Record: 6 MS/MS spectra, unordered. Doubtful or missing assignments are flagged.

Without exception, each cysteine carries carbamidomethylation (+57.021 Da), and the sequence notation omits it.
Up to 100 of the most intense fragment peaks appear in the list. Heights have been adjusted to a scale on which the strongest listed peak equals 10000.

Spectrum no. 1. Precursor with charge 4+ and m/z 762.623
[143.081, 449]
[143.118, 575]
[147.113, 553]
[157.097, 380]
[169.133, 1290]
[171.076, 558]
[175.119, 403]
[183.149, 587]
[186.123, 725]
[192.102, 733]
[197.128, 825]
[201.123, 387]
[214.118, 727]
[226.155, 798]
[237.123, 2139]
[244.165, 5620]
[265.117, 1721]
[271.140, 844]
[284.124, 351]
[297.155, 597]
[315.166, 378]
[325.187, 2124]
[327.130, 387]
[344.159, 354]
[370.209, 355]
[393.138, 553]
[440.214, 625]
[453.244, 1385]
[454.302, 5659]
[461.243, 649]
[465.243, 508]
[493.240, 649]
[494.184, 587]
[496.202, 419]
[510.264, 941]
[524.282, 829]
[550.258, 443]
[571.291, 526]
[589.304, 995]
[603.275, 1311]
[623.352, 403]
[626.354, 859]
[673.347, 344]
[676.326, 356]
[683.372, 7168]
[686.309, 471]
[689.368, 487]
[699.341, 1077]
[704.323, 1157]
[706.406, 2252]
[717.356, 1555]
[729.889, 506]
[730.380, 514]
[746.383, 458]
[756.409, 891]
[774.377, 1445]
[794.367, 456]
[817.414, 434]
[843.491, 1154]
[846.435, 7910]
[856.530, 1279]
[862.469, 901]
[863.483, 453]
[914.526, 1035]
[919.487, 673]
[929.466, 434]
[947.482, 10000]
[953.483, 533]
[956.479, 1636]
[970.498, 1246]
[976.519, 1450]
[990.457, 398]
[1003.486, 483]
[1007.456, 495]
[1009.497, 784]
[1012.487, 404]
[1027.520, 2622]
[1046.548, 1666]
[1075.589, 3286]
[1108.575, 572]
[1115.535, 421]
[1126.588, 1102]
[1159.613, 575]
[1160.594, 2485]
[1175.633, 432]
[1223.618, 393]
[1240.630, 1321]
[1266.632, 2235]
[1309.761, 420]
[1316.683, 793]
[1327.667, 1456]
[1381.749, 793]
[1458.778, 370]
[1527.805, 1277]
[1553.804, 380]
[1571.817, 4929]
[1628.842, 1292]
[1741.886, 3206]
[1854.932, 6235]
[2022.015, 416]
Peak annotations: 143.118 (a2); 175.119 (y1); 186.123 (y3-H2O++); 284.124 (internal P(+15.99)GP(+15.99)); 440.214 (b5); 496.202 (internal PP(+15.99)GP(+15.99)D); 729.889 (y14++); 843.491 (y7); 914.526 (y8); 947.482 (y19-H2O++); 956.479 (y19++); 990.457 (b11-H2O); 1458.778 (y14); 1553.804 (y15-H2O); 1571.817 (y15); 1628.842 (y16); 1741.886 (y17); 1854.932 (y18); 2022.015 (y20-H2O)
Hits:
1. GLDGPP(+15.99)GP(+15.99)DGLQGP(+15.99)P(+15.99)GP(+15.99)P(+15.99)GTSSVAHGFLITR | 30%
2. GLDGP(+15.99)P(+15.99)GPDGLQGP(+15.99)P(+15.99)GP(+15.99)P(+15.99)GTSSVAHGFLITR | 5%
3. another sequence or form | 65%
Same sequence; the site is what is uncertain.

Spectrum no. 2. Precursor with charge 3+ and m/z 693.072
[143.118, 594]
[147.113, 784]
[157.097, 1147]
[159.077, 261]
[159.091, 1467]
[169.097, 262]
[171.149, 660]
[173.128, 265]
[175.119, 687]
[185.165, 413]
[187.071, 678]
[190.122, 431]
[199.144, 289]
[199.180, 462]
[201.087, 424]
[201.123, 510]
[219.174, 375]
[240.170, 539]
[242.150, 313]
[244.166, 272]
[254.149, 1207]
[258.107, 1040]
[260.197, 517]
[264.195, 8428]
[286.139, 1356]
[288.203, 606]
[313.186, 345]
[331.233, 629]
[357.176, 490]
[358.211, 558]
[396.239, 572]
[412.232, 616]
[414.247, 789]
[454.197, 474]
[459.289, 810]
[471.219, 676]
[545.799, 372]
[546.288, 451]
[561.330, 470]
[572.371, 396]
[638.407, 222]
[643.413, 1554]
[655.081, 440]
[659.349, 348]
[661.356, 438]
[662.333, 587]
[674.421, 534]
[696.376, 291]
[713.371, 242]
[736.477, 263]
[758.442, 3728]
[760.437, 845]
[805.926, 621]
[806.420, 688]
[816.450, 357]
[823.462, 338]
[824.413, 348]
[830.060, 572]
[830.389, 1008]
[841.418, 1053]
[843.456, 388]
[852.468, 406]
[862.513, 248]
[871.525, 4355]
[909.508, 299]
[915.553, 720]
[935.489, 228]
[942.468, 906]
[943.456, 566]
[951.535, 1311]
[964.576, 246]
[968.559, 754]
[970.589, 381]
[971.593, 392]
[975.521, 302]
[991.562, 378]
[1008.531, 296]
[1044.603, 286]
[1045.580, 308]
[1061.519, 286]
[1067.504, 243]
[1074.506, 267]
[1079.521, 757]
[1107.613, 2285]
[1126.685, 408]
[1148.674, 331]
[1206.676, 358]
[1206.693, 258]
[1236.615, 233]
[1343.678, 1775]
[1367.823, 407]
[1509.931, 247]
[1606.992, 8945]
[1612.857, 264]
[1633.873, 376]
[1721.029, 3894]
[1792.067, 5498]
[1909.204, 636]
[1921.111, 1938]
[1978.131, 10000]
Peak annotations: 143.118 (Imm-K(ac)); 147.113 (y1); 157.097 (b2); 159.077 (internal GE-CO); 187.071 (internal GE); 201.087 (internal EA); 242.150 (internal LQ); 258.107 (internal GEA); 260.197 (y2); 286.139 (b3); 313.186 (internal ALQ); 331.233 (y3); 357.176 (b4); 454.197 (b5-NH3); 459.289 (y4); 471.219 (b5); 545.799 (b10-NH3++); 572.371 (y5); 643.413 (y6); 758.442 (y7); 871.525 (y8); 909.508 (b17++); 970.589 (y9); 971.593 (y9 M+1); 1107.613 (b10); 1206.676 (b11); 1509.931 (y13); 1606.992 (y14); 1721.029 (y15); 1792.067 (y16); 1921.111 (y17); 1978.131 (y18)
Hits:
1. VGEANPKLQK(+42.01)VLDALQAIK | 70%
2. VGEANPK(+42.01)LQKVLDALQAIK | 15%
Same sequence; the site is what is uncertain.

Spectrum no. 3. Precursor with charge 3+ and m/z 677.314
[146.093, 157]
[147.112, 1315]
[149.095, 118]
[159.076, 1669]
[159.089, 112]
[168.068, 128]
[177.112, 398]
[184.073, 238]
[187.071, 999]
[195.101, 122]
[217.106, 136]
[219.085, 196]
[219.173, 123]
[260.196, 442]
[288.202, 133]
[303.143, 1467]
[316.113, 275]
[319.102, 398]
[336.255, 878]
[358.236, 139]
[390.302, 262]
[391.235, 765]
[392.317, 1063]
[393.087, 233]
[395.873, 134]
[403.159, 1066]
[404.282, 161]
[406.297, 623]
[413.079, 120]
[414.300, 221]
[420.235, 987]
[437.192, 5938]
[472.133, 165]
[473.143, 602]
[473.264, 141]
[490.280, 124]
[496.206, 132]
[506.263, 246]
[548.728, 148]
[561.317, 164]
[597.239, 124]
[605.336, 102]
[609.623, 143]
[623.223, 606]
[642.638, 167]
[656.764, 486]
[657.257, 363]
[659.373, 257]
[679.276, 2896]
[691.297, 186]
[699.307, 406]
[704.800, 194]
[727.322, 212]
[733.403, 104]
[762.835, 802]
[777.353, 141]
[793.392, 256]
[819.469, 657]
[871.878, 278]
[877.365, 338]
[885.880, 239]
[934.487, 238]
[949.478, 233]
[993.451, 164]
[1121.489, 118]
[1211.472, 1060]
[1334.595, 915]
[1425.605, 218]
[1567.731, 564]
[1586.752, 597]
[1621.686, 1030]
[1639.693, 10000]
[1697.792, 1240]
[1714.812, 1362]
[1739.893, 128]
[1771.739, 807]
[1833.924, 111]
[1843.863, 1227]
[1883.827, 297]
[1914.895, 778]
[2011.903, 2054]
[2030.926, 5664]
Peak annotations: 147.112 (y1); 159.076 (a2); 187.071 (b2); 260.196 (y2); 316.113 (b3); 391.235 (y3); 506.263 (y4); 605.336 (y5); 819.469 (y7); 934.487 (y8); 1211.472 (b11); 1425.605 (b13); 1621.686 (b15-H2O); 1639.693 (b15); 1697.792 (y15-NH3); 1714.812 (y15); 1843.863 (y16); 1883.827 (b17); 1914.895 (y17)
Hits:
1. DAEEAISQTIDTIVDMIK with a calcium ion in place of two protons (+37.947 Da); the site is not settled | 90%

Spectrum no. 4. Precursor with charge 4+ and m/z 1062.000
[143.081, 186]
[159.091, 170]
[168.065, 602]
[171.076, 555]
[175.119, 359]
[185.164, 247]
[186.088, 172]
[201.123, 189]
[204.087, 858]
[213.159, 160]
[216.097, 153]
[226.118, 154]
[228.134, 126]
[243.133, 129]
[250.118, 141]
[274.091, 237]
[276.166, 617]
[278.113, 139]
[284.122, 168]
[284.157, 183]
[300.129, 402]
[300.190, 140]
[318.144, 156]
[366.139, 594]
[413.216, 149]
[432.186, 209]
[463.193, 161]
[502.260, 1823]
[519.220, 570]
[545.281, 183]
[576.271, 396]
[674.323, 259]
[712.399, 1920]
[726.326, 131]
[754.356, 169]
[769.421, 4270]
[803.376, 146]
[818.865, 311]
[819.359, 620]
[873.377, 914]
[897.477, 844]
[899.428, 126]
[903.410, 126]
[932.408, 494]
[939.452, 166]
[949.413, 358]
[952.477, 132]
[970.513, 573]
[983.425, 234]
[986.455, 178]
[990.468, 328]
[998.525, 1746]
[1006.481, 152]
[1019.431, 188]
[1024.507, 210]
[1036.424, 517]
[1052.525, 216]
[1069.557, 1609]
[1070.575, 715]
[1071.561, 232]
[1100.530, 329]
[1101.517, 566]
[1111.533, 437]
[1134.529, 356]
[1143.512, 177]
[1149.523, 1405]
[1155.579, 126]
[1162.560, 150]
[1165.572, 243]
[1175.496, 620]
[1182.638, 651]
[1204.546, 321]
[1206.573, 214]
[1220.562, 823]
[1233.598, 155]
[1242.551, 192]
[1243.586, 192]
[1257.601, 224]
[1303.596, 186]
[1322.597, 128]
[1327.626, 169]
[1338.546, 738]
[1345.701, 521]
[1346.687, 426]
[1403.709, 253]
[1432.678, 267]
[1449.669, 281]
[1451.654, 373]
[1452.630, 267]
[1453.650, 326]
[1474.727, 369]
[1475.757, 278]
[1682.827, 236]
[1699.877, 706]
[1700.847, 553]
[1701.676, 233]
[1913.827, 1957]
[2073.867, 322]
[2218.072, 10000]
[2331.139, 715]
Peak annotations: 175.119 (y1); 185.164 (a2); 186.088 (internal NA); 213.159 (b2); 226.118 (internal PQ); 228.134 (internal IN); 250.118 (internal NY-CO); 276.166 (y2); 278.113 (internal NY); 300.129 (internal NAN); 300.190 (b3); 318.144 (internal PGY); 413.216 (b4-H2O); 432.186 (internal PGYN); 463.193 (internal NANY); 502.260 (y4); 519.220 (internal PGYNS); 545.281 (b5); 674.323 (b6); 712.399 (y6); 769.421 (y7); 803.376 (b7); 897.477 (y8); 932.408 (b8); 998.525 (y9); 1052.525 (y10-NH3); 1069.557 (y10); 1100.530 (y20-H2O++); 1175.496 (b11); 1182.638 (y11); 1338.546 (b12); 1345.701 (y12); 1451.654 (b13); 1474.727 (y13); 1682.827 (y15-NH3); 1699.877 (y15); 1913.827 (b17); 2218.072 (y20); 2331.139 (y21)
Hits:
1. LVSMNEEEGADYINANYIPGYNSPQEYIATQGPLPETR via the M+1 peak | 99%

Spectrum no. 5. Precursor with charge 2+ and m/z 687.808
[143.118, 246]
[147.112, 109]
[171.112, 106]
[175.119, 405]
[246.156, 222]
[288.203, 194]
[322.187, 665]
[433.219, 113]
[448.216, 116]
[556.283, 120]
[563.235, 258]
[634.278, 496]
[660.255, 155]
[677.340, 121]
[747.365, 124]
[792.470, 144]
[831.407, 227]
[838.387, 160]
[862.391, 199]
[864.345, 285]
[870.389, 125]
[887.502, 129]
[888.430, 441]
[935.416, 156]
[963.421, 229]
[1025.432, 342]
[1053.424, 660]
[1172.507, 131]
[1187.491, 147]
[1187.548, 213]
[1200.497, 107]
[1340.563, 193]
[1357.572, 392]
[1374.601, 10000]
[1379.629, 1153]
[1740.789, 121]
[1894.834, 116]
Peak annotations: 143.118 (a2); 171.112 (b2); 175.119 (y1); 322.187 (y2); 433.219 (y3-H2O); 838.387 (y6); 1025.432 (a9); 1053.424 (b9); 1172.507 (a10); 1200.497 (b10); 1374.601 (precursor)
Hits:
1. GISQEQMQEFR with a sodium ion in place of a proton (+21.982 Da); the site is not settled | 40%
2. another sequence or form | 60%

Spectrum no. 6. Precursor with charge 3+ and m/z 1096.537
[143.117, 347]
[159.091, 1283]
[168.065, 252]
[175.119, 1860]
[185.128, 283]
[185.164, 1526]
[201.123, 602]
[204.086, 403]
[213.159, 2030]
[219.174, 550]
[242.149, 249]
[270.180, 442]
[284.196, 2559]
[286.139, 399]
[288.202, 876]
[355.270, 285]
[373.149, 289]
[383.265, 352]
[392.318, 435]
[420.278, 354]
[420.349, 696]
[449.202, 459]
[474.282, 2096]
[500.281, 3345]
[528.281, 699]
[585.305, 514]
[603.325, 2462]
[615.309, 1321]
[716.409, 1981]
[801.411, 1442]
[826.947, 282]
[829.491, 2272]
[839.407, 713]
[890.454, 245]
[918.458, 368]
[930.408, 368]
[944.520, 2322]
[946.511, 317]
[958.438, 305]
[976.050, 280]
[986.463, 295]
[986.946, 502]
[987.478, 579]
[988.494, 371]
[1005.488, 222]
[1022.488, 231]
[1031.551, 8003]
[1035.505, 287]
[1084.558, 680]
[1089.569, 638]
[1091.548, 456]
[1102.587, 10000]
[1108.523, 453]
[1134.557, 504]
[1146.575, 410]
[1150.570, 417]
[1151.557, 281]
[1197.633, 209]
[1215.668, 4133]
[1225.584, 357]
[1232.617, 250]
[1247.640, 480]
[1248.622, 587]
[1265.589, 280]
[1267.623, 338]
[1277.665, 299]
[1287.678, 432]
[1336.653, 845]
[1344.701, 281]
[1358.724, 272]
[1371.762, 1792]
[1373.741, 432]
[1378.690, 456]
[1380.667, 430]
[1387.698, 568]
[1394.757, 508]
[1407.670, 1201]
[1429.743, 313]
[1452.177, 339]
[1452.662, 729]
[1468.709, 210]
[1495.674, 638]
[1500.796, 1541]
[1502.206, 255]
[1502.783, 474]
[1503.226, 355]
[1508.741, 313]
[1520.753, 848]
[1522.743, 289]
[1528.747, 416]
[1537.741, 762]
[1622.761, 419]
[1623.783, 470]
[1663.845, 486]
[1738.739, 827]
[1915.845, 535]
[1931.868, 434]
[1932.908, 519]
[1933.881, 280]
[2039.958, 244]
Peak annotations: 159.091 (Imm-W); 175.119 (y1); 185.128 (internal LA); 185.164 (a2); 213.159 (b2); 284.196 (b3); 288.202 (y2); 355.270 (a4); 383.265 (b4); 474.282 (y3); 603.325 (y4); 716.409 (y5); 829.491 (y6); 944.520 (y7); 1031.551 (y8); 1102.587 (y9); 1134.557 (b10); 1215.668 (y10); 1247.640 (b11); 1267.623 (y20++); 1407.670 (b24++)
Hits:
1. VLAVNQENEHLM(+15.99)EDYEK(+14.02)LASDLLEWIR | 45%
2. VLAVNQENEHLM(+15.99)E(+14.02)DYEKLASDLLEWIR | 20%
3. VLAVNQENEHLM(+15.99)EDYE(+14.02)KLASDLLEWIR | 10%
4. VLAVNQENEHLM(+15.99)ED(+14.02)YEKLASDLLEWIR | 10%
Same sequence; the site is what is uncertain.

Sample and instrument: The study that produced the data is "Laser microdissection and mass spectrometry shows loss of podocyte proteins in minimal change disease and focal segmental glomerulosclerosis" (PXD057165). Species sampled: Homo sapiens. Experimental condition: material: kidney glomeruli (laser-microdissected, FFPE biopsy); clinical group: membranous nephropathy. Protein cleavage by trypsin. Mass spectrometer used: Q Exactive.